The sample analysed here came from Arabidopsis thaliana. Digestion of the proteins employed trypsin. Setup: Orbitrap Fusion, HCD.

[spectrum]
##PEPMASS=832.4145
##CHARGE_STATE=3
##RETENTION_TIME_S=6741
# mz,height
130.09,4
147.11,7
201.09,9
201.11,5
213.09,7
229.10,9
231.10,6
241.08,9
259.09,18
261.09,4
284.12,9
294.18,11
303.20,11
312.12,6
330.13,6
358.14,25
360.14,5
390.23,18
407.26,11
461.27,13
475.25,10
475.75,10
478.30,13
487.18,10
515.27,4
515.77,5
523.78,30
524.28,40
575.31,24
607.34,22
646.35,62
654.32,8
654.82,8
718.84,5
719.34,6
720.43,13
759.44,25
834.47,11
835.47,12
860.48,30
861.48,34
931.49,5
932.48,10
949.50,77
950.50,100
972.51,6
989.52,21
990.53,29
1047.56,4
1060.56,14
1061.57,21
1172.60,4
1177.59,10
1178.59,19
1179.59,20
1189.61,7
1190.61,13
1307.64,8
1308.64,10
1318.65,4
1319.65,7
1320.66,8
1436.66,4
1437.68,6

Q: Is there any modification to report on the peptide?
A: Negative.

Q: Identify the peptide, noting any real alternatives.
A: PPVLAELNDPMEEAETIANASGVK
Estimated probability: 99%

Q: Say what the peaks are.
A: 130.09: y1-NH3+; 147.11: y1+; 201.09: internal-AE; 201.11: internal-PM-CO; 213.09: internal-DP; 229.10: internal-PM; 231.10: internal-ET; 241.08: internal-EE-H2O; 259.09: internal-EE; 261.09: internal-ME; 294.18: b3+; 303.20: y3+; 312.12: internal-EEA-H2O; 330.13: internal-EEA; 358.14: internal-PME; 390.23: y4+; 407.26: b4+; 461.27: y5+; 478.30: b5+; 487.18: internal-PMEE; 575.31: y6+; 607.34: b6+; 646.35: y7+; 720.43: b7+; 759.44: y8+; 834.47: b8+; 860.48: y9+; 931.49: b9-H2O+; 949.50: b9+; 989.52: y10+; 1060.56: y11+; 1177.59: b11+; 1189.61: y12+; 1318.65: y13+; 1319.65: y13+ 13C; 1320.66: y13+ 13C2

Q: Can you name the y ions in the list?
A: y1, y3, y4, y5, y6, y7, y8, y9, y10, y11, y12 and y13.

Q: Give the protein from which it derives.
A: DEAD-box ATP-dependent RNA helicase 35 (RH35, Q9LU46), residues 525 to 548 (shared; other genes: 3).